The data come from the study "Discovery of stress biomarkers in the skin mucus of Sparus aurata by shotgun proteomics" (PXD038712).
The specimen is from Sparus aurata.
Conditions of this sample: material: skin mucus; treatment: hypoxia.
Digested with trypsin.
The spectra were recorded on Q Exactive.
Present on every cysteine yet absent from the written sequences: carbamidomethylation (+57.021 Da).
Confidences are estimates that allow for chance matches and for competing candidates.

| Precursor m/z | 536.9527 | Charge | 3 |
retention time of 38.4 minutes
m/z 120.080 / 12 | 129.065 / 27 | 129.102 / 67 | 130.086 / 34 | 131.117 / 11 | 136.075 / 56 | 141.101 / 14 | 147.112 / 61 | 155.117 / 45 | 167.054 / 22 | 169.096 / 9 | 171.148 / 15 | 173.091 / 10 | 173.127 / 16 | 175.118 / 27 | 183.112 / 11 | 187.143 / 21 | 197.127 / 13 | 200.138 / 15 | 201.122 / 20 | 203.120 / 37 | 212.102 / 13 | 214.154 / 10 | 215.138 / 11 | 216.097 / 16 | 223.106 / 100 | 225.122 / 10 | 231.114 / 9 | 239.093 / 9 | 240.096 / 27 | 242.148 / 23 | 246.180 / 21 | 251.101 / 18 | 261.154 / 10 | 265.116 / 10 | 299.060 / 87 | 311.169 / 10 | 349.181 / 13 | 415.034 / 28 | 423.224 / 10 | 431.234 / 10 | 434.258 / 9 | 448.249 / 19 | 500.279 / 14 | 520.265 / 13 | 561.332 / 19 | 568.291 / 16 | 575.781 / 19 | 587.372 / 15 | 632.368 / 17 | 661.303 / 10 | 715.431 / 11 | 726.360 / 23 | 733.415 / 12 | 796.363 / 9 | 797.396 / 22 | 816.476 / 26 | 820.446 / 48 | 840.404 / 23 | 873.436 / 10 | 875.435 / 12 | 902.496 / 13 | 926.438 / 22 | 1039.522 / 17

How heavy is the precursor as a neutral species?
1607.836 Da, where the mass equals 3 times (m/z − 1.00728).

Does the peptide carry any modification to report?
No, none to report.

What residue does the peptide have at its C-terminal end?
R = arginine.

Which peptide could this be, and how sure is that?
LSQLQLEASAHQQR [very high]

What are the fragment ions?
  173.127 a2
  175.118 y1
  183.112 b2-H2O
  201.122 b2
  311.169 b3-H2O
  431.234 y3
  520.265 y9++
  568.291 y4
  575.781 y10-NH3++
  726.360 y6
  797.396 y7
  926.438 y8
  1039.522 y9

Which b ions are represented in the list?
b2.